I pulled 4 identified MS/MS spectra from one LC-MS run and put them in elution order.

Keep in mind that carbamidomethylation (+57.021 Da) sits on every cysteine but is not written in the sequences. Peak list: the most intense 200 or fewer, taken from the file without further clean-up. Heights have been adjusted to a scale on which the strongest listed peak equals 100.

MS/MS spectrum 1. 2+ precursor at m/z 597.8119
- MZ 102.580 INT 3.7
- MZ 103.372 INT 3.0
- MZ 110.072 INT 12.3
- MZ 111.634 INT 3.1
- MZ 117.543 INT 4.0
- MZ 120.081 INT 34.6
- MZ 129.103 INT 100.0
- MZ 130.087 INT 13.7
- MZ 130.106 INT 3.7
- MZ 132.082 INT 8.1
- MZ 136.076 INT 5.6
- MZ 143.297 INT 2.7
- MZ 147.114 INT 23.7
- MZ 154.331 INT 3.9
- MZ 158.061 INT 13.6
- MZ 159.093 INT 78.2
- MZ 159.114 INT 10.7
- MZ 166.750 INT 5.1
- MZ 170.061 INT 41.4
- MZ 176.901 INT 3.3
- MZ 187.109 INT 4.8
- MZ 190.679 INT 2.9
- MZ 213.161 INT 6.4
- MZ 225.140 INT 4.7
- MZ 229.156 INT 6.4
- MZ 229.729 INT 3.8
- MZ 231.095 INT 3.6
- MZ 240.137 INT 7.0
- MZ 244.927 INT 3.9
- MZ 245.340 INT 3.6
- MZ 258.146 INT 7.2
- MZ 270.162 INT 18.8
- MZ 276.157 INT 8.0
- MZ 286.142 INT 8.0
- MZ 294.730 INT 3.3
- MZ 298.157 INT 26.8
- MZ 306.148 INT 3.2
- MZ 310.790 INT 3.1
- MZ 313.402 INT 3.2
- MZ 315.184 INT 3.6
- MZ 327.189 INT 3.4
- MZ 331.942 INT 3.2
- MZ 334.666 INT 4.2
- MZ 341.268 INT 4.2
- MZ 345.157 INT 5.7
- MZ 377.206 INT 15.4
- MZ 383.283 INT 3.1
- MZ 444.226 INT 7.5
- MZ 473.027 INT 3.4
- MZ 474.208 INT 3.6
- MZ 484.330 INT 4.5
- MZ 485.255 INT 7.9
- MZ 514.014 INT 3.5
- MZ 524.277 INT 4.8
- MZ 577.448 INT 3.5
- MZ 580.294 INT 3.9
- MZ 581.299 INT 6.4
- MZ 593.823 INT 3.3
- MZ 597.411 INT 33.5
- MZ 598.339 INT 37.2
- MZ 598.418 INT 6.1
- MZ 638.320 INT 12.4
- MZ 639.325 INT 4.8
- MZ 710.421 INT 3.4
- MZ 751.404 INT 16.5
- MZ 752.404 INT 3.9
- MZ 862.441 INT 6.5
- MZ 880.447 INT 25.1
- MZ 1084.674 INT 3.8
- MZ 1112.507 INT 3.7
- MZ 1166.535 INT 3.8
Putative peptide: WKELGGFTEK
Posterior probability: 99%
Alternatives: none in contention
Molecular formula: C56H83N13O16
Theoretical neutral mass: 1193.6081 Da
Bond coverage: 8 of 9
Source protein: Translocator protein (TSPO, P30536)
Order taken from the database: W1-K2
Assigned peaks: 147.114 (y1), 276.157 (y2), 377.206 (y3), 524.277 (y4), 581.299 (y5), 638.320 (y6), 751.404 (y7), 880.447 (y8), 315.184 (b2), 444.226 (b3), 129.103 (y1-H2O), 130.087 (y1-NH3), 258.146 (y2-H2O), 862.441 (y8-H2O), 298.157 (b2-NH3), 306.148 (internal GFT), 120.081 (imm. F), 159.093 (imm. W), 130.106 (y1-H2O iso1), 639.325 (y6 iso1), 752.404 (y7 iso1)

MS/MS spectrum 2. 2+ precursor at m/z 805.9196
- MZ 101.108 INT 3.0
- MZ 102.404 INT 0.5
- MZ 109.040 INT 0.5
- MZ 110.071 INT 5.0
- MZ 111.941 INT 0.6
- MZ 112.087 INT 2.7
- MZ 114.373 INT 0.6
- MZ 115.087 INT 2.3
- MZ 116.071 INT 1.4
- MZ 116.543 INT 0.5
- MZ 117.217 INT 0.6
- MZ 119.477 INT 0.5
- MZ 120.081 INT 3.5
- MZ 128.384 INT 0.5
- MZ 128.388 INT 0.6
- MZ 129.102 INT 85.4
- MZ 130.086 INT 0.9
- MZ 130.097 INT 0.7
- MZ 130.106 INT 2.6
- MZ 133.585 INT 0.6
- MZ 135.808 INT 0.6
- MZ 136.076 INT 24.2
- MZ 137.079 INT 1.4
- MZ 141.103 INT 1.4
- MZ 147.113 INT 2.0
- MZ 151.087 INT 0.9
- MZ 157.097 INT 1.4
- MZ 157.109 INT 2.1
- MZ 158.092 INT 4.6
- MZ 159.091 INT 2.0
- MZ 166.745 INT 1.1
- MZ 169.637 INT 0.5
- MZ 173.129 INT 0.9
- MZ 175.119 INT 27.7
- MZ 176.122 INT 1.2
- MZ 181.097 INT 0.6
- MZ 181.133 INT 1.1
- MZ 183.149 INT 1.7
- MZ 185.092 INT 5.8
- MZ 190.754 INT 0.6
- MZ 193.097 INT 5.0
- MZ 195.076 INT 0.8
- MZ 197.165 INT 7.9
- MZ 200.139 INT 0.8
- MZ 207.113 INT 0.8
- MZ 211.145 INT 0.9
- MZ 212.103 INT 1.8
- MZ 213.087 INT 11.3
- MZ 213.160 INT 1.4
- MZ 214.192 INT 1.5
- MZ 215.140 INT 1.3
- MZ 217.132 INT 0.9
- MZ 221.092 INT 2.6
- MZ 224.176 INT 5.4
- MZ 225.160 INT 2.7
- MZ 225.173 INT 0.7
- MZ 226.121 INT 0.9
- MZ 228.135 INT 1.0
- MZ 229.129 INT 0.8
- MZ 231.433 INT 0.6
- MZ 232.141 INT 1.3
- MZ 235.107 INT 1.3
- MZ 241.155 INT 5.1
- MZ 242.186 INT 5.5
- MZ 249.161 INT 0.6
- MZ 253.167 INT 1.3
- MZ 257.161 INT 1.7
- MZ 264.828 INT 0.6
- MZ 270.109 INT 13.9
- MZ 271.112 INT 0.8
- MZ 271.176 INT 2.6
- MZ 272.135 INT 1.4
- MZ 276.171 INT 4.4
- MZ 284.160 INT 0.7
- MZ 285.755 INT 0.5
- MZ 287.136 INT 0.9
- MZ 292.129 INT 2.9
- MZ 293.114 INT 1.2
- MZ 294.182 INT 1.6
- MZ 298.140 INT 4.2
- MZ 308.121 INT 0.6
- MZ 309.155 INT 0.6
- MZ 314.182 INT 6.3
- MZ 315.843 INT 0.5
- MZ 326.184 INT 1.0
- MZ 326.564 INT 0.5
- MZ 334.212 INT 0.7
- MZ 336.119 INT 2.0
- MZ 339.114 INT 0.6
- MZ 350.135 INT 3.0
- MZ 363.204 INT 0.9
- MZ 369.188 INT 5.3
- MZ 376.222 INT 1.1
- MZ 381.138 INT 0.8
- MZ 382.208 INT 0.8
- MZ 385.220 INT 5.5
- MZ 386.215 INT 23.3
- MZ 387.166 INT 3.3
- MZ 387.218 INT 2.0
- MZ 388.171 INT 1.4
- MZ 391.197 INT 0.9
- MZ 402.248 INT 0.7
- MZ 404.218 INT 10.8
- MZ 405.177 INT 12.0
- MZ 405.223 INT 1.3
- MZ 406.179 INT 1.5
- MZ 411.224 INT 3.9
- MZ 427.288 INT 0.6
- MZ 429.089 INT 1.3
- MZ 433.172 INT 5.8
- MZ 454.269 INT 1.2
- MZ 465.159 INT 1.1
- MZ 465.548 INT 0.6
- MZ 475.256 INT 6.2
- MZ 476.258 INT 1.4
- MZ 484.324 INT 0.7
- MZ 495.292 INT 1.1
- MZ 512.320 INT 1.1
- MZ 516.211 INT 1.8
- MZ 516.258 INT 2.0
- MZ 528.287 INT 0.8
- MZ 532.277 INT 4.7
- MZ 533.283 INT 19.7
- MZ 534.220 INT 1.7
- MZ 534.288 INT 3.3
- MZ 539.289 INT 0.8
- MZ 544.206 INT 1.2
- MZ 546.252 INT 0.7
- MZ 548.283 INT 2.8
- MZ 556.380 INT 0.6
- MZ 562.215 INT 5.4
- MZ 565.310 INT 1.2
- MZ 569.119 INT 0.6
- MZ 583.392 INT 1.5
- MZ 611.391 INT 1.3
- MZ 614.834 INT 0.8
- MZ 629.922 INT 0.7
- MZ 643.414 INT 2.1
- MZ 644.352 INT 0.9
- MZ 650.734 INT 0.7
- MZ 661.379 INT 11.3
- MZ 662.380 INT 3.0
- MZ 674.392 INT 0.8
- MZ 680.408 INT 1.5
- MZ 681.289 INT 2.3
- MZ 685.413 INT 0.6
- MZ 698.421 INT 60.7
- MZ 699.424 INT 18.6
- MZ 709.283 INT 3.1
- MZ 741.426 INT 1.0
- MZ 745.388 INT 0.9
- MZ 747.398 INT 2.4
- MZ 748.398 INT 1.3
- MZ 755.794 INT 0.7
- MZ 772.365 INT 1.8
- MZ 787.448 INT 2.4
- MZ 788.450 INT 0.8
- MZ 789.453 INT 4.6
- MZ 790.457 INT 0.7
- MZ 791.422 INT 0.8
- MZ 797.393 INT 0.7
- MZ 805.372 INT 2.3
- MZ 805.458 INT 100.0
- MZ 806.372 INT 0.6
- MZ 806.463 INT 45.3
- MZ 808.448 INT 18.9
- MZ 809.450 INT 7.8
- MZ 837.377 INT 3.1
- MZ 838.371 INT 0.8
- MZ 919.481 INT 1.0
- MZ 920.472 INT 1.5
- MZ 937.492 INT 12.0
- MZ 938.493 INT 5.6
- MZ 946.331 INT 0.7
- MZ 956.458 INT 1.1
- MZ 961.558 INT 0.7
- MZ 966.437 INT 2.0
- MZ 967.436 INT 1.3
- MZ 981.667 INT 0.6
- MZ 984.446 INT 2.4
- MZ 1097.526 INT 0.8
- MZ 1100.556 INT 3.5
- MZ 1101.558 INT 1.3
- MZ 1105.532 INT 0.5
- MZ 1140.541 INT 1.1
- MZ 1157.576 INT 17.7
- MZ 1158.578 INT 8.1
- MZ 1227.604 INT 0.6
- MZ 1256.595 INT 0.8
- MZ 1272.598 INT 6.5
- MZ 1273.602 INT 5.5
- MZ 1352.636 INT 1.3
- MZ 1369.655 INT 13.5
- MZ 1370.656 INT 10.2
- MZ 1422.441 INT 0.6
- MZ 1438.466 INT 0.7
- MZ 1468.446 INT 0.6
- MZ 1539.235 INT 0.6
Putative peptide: KLPDGYEFKFPNR
Posterior probability: 99%
Alternatives: none in contention
Molecular formula: C76H111N19O20
Theoretical neutral mass: 1609.8253 Da
Bond coverage: 10 of 12
Source protein: Galectin-1 (LGALS1, P09382)
Order taken from the database: K1-L2, P11-N12
Assigned peaks: 175.119 (y1), 386.215 (y3), 533.283 (y4), 661.379 (y5), 808.448 (y6), 937.492 (y7), 1100.556 (y8), 1157.576 (y9), 1272.598 (y10), 1369.655 (y11), 242.186 (b2), 454.269 (b4), 157.109 (y1-H2O), 158.092 (y1-NH3), 272.135 (y2-NH3), 369.188 (y3-NH3), 516.258 (y4-NH3), 644.352 (y5-NH3), 791.422 (y6-NH3), 919.481 (y7-H2O), 1140.541 (y9-NH3), 1352.636 (y11-NH3), 224.176 (b2-H2O), 225.160 (b2-NH3), 101.108 (a1), 214.192 (a2), 270.109 (internal PDG), 336.119 (internal DGY), 350.135 (internal GYE), 433.172 (internal PDGY), 465.159 (internal DGYE), 562.215 (internal PDGYE), 709.283 (internal PDGYEF), 112.087 (imm. R-NH3), 120.081 (imm. F), 136.076 (imm. Y), 137.079 (imm. Y iso1), 176.122 (y1 iso1), 271.112 (internal PDG iso1), 387.218 (y3 iso1), 534.288 (y4 iso1), 662.380 (y5 iso1), 809.450 (y6 iso1), 938.493 (y7 iso1), 1101.558 (y8 iso1), 1158.578 (y9 iso1), 1273.602 (y10 iso1), 1370.656 (y11 iso1)

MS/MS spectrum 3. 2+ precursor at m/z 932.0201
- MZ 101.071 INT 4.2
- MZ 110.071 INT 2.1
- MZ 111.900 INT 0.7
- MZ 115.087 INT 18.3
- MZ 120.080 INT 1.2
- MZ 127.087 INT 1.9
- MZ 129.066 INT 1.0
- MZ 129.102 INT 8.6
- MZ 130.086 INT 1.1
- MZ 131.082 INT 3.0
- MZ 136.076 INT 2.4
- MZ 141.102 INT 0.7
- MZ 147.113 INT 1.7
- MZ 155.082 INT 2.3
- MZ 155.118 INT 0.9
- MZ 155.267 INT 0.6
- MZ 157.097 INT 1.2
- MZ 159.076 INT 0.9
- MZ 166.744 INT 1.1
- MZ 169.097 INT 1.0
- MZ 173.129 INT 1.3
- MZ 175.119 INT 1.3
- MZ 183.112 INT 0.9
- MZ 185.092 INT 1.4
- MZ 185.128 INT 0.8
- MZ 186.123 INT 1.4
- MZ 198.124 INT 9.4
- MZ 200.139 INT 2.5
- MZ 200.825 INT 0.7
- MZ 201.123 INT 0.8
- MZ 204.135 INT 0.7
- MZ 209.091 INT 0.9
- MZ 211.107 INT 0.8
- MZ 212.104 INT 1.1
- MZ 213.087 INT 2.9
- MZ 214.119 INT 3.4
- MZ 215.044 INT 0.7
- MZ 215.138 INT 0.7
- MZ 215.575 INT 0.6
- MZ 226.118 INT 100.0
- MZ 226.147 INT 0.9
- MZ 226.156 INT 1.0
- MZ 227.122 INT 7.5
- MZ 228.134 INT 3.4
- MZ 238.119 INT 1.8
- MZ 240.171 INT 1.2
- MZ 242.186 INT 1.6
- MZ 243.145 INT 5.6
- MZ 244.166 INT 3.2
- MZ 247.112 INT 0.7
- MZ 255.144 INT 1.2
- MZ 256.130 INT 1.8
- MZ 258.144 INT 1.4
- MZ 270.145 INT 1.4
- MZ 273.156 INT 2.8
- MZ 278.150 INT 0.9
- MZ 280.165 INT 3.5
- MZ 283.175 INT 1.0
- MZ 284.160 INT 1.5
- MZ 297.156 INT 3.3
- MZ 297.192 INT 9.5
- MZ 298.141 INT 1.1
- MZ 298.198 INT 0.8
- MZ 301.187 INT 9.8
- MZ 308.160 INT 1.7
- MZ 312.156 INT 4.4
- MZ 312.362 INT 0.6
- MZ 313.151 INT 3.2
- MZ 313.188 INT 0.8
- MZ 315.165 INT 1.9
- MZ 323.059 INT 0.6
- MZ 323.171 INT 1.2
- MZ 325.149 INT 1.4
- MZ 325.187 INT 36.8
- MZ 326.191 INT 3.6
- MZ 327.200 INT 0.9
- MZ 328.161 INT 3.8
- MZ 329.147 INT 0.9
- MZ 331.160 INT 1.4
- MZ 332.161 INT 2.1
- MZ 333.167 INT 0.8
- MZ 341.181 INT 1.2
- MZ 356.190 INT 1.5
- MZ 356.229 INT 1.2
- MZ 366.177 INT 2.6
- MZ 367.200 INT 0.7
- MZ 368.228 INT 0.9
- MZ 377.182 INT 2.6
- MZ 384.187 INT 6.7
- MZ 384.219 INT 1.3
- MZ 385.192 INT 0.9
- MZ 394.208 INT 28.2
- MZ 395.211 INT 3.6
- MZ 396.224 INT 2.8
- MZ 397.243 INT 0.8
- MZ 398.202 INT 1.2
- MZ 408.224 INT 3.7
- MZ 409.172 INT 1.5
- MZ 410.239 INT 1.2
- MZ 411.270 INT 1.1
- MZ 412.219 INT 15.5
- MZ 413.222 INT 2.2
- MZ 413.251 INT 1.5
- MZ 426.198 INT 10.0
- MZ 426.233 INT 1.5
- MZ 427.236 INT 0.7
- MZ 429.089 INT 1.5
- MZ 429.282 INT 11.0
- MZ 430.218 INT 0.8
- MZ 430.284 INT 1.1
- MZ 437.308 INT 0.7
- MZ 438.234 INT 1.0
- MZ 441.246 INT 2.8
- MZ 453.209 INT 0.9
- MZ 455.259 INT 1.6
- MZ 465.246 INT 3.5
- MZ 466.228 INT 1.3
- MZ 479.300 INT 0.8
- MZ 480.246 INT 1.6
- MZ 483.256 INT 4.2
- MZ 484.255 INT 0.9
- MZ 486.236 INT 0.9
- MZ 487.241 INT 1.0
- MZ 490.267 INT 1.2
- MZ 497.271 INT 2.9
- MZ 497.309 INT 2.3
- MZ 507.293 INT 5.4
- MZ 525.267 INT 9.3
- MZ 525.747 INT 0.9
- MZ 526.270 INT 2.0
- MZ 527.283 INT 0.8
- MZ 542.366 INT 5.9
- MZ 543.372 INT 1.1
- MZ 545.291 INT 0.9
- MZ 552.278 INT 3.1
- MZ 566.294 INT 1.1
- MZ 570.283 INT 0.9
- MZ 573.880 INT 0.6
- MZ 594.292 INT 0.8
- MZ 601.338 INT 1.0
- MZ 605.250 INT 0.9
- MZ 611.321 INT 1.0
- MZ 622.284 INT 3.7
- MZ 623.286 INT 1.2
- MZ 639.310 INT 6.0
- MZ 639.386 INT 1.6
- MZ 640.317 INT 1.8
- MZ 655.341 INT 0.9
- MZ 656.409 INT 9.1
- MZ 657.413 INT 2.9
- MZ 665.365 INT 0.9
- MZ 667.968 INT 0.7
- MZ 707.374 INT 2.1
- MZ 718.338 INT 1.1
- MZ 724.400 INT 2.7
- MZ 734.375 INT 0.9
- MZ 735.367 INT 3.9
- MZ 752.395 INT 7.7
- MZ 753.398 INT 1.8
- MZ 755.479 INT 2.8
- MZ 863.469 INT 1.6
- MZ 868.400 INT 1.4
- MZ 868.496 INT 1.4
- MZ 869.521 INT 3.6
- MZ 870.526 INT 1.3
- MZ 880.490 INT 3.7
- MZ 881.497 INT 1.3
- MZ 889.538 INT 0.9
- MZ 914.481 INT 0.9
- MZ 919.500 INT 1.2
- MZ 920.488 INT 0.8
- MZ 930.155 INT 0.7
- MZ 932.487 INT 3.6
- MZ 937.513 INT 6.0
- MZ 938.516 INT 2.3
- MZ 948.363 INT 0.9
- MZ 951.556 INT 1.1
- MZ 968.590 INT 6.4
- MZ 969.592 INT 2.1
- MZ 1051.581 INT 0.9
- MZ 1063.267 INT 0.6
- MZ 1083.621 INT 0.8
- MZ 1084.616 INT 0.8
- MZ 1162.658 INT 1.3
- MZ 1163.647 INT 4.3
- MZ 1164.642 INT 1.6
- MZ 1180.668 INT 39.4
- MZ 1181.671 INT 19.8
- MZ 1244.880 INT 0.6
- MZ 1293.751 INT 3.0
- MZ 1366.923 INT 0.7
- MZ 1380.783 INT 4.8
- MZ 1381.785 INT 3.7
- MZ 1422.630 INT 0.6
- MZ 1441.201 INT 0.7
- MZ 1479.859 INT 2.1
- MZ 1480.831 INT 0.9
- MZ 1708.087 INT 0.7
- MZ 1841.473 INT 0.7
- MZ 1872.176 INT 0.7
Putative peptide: SAPQVSIPDVNVNLKGPK
Posterior probability: 99%
Alternatives: none in contention
Molecular formula: C82H139N23O26
Theoretical neutral mass: 1862.0262 Da
Bond coverage: 16 of 17
Source protein: Neuroblast differentiation-associated protein AHNAK (AHNAK, Q09666)
Order taken from the database: S1-A2
Assigned peaks: 147.113 (y1), 244.166 (y2), 301.187 (y3), 429.282 (y4), 542.366 (y5), 656.409 (y6), 755.479 (y7), 869.521 (y8), 968.590 (y9), 1083.621 (y10), 1180.668 (y11), 1293.751 (y12), 1380.783 (y13), 1479.859 (y14), 159.076 (b2), 256.130 (b3), 384.187 (b4), 483.256 (b5), 570.283 (b6), 129.102 (y1-H2O), 130.086 (y1-NH3), 226.156 (y2-H2O), 283.175 (y3-H2O), 284.160 (y3-NH3), 411.270 (y4-H2O), 639.386 (y6-NH3), 951.556 (y9-NH3), 1162.658 (y11-H2O), 1163.647 (y11-NH3), 238.119 (b3-H2O), 366.177 (b4-H2O), 465.246 (b5-H2O), 466.228 (b5-NH3), 552.278 (b6-H2O), 665.365 (b7-H2O), 131.082 (a2), 228.134 (a3), 356.190 (a4), 455.259 (a5), 297.156 (internal APQ), 312.156 (internal PDV), 313.188 (internal VNV), 315.165 (internal QVS), 325.187 (internal PQV), 327.200 (internal VNL), 328.161 (internal NVN), 329.147 (internal DVN), 356.229 (internal NLK), 396.224 (internal APQV), 397.243 (internal VSIP), 412.219 (internal PQVS), 413.251 (internal NLKG), 426.198 (internal PDVN), 441.246 (internal NVNL), 525.267 (internal PDVNV), 639.310 (internal PDVNVN), 101.071 (imm. Q), 326.191 (internal PQV iso1), 385.192 (b4 iso1), 413.222 (internal PQVS iso1), 430.284 (y4 iso1), 484.255 (b5 iso1), 526.270 (internal PDVNV iso1), 543.372 (y5 iso1), 640.317 (internal PDVNVN iso1), 657.413 (y6 iso1), 870.526 (y8 iso1), 969.592 (y9 iso1), 1084.616 (y10 iso1), 1164.642 (y11-NH3 iso1), 1181.671 (y11 iso1), 1381.785 (y13 iso1)

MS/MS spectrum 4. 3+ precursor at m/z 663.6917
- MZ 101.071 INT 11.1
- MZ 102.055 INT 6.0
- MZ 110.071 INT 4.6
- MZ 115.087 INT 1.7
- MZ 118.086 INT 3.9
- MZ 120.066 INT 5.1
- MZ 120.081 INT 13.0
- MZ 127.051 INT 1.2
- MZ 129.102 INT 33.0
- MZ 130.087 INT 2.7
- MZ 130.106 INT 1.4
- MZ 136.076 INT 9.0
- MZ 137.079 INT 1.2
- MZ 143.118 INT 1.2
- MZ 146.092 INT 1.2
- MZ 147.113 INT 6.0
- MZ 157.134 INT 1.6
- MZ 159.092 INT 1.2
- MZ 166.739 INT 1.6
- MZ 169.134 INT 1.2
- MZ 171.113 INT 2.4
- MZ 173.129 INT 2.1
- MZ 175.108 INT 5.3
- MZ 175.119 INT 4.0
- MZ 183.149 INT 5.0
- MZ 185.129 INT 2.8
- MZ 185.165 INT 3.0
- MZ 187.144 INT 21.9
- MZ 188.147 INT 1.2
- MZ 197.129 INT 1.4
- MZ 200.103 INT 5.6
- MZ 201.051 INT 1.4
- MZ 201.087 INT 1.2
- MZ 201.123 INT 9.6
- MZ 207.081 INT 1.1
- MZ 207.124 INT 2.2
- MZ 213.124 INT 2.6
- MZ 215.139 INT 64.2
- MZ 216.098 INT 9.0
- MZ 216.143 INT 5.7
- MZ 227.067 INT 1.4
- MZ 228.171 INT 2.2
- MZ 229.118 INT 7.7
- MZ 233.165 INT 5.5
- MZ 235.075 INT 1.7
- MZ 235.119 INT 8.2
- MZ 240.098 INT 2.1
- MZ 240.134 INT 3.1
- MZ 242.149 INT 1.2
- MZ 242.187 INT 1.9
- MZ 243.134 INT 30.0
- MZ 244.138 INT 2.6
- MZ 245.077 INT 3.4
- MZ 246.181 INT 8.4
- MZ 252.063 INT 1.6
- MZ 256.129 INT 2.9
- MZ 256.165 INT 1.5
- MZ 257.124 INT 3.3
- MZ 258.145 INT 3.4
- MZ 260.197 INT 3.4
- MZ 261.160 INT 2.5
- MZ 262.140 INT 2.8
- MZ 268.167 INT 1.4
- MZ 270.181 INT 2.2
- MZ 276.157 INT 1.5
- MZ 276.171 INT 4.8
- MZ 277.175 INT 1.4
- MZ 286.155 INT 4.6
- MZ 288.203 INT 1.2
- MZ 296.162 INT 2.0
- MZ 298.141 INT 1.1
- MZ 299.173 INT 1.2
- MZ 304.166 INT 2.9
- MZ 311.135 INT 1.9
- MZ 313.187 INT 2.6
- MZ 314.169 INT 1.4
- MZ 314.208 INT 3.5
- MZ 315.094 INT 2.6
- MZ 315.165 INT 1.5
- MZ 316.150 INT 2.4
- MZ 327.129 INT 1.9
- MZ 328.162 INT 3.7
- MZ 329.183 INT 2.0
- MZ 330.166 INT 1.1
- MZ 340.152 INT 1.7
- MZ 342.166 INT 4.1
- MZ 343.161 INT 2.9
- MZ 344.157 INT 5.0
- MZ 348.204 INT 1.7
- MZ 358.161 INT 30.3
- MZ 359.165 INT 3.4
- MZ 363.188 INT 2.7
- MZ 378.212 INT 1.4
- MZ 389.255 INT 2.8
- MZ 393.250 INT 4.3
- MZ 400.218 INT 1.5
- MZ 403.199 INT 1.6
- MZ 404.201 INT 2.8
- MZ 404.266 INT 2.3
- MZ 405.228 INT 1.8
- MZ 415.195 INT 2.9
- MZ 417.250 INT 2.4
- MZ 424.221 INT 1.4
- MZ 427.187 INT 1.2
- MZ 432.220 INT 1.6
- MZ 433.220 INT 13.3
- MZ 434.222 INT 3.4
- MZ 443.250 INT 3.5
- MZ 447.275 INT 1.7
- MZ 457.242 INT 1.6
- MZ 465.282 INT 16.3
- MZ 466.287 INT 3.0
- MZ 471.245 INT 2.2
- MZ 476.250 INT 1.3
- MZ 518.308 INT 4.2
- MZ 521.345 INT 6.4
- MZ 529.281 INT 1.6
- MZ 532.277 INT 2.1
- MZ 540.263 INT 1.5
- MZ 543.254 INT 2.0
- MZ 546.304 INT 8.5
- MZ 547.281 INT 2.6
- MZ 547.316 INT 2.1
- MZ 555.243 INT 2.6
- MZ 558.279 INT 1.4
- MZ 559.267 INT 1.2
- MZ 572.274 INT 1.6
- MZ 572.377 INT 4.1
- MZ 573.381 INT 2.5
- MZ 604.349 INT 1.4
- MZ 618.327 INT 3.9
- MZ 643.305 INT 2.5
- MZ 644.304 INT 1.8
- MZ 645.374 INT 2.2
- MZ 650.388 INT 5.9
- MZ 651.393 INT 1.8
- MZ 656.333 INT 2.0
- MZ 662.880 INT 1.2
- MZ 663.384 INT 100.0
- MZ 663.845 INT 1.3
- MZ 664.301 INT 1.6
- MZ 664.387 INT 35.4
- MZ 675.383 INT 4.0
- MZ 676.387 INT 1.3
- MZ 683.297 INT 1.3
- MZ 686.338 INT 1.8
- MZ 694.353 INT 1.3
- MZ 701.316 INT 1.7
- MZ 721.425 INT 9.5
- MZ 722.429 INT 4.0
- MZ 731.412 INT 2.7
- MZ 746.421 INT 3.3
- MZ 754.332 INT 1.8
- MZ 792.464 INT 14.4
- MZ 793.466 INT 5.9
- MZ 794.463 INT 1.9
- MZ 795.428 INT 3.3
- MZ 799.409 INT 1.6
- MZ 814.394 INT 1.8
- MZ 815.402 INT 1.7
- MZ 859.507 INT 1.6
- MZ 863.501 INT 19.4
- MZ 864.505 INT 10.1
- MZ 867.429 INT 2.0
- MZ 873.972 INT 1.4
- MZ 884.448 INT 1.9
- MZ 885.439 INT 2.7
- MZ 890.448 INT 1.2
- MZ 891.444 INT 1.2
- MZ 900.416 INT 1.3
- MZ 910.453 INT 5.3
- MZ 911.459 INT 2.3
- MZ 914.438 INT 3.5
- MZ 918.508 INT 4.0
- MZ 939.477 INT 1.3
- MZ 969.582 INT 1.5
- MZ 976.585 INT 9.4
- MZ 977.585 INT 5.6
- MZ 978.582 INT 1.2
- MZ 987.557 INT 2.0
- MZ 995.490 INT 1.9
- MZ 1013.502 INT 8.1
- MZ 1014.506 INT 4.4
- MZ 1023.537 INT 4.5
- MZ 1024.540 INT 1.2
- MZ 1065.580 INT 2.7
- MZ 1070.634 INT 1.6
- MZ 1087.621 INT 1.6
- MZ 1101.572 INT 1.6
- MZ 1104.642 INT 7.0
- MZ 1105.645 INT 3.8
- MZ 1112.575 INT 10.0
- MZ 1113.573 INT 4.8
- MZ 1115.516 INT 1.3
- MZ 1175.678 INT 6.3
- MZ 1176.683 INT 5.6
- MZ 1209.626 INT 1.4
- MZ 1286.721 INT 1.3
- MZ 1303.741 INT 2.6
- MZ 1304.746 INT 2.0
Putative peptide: IEDLSQQAQLAAAEKFKV
Posterior probability: 99%
Alternatives: none in contention
Molecular formula: C88H145N23O29
Theoretical neutral mass: 1988.0579 Da
Bond coverage: 16 of 17
Source protein: Nascent polypeptide-associated complex subunit alpha (NACA, Q13765)
Order taken from the database: I1-E2
Assigned peaks: 118.086 (y1), 246.181 (y2), 393.250 (y3), 197.129 (y3 2+), 521.345 (y4), 650.388 (y5), 721.425 (y6), 792.464 (y7), 863.501 (y8), 976.585 (y9), 1104.642 (y10), 1175.678 (y11), 1303.741 (y12), 873.972 (y16 2+), 243.134 (b2), 358.161 (b3), 471.245 (b4), 558.279 (b5), 686.338 (b6), 814.394 (b7), 885.439 (b8), 228.171 (y2-H2O), 1087.621 (y10-NH3), 1286.721 (y12-NH3), 340.152 (b3-H2O), 540.263 (b5-H2O), 867.429 (b8-H2O), 995.490 (b9-H2O), 215.139 (a2), 330.166 (a3), 443.250 (a4), 256.165 (internal LAA), 298.141 (internal DLS-H2O), 313.187 (internal AQL), 316.150 (internal DLS), 328.162 (internal QQA), 329.183 (internal LSQ), 343.161 (internal AAAE), 344.157 (internal SQQ), 400.218 (internal AAEK), 404.266 (internal KFK), 415.195 (internal SQQA), 457.242 (internal LSQQ), 476.250 (internal AEKF), 101.071 (imm. Q), 102.055 (imm. E), 120.081 (imm. F), 216.143 (a2 iso1), 244.138 (b2 iso1), 359.165 (b3 iso1), 651.393 (y5 iso1), 722.429 (y6 iso1), 793.466 (y7 iso1), 794.463 (y7 iso2), 815.402 (b7 iso1), 864.505 (y8 iso1), 977.585 (y9 iso1), 978.582 (y9 iso2), 1105.645 (y10 iso1), 1176.683 (y11 iso1), 1304.746 (y12 iso1)

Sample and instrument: The sample was sourced from Homo sapiens. Experimental condition: clinical group: histologically normal; time: adult; material: B cells; extract: basic reversed-phase peptide fractionation; method: basic reversed-phase fractionation, LTQ Orbitrap Velos; fraction: 23. The fragmentation method was HCD.